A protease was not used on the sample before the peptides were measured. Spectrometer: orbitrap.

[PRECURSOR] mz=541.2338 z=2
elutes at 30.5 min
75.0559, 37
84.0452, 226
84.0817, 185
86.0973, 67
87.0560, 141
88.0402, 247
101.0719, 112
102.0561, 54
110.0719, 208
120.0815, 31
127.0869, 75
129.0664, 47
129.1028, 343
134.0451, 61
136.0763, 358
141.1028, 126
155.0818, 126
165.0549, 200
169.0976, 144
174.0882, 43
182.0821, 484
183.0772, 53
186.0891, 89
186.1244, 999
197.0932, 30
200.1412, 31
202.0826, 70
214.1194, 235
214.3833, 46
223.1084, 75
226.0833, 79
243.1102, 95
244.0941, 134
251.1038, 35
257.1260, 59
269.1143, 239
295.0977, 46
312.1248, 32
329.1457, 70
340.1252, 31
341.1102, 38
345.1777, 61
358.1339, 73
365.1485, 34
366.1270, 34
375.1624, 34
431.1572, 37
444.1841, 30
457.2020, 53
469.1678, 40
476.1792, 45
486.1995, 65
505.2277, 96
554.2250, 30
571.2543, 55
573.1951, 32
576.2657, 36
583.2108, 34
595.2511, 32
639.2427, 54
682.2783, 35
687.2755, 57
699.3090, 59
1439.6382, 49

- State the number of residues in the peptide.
  Residue count: 9.

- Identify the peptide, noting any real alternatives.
  1. NVDQNQNSY (near certain, 99%)

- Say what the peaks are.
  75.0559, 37 ?
84.0452, 226 imm. Q-17
84.0817, 185 ?
86.0973, 67 ?
87.0560, 141 a1
88.0402, 247 imm. D
101.0719, 112 imm. Q
102.0561, 54 ?
110.0719, 208 ?
120.0815, 31 ?
127.0869, 75 ?
129.0664, 47 ?
129.1028, 343 ?
134.0451, 61 ?
136.0763, 358 imm. Y
141.1028, 126 ?
155.0818, 126 ?
165.0549, 200 ?
169.0976, 144 ?
174.0882, 43 internal NS-28
182.0821, 484 y1
183.0772, 53 ?
186.0891, 89 ?
186.1244, 999 a2
197.0932, 30 b2-17
200.1412, 31 ?
202.0826, 70 internal NS
214.1194, 235 b2
214.3833, 46 ?
223.1084, 75 ?
226.0833, 79 ?
243.1102, 95 internal QN
244.0941, 134 internal DQ
251.1038, 35 y2-18
257.1260, 59 ?
269.1143, 239 y2
295.0977, 46 ?
312.1248, 32 ?
329.1457, 70 b3
340.1252, 31 ?
341.1102, 38 ?
345.1777, 61 ?
358.1339, 73 ?
365.1485, 34 y3-18
366.1270, 34 y3-17
375.1624, 34 ?
431.1572, 37 ?
444.1841, 30 internal NQNS
457.2020, 53 b4
469.1678, 40 ?
476.1792, 45 ?
486.1995, 65 internal DQNQ
505.2277, 96 ?
554.2250, 30 b5-17
571.2543, 55 b5
573.1951, 32 ?
576.2657, 36 ?
583.2108, 34 ?
595.2511, 32 ?
639.2427, 54 ?
682.2783, 35 b6-17
687.2755, 57 ?
699.3090, 59 b6
1439.6382, 49 ?

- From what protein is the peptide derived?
  Hemicentin-1 (HMCN1, Q96RW7), residues 3845 to 3853.

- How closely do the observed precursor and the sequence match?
  The error is +5.4 ppm, given a calculated m/z of 541.2309.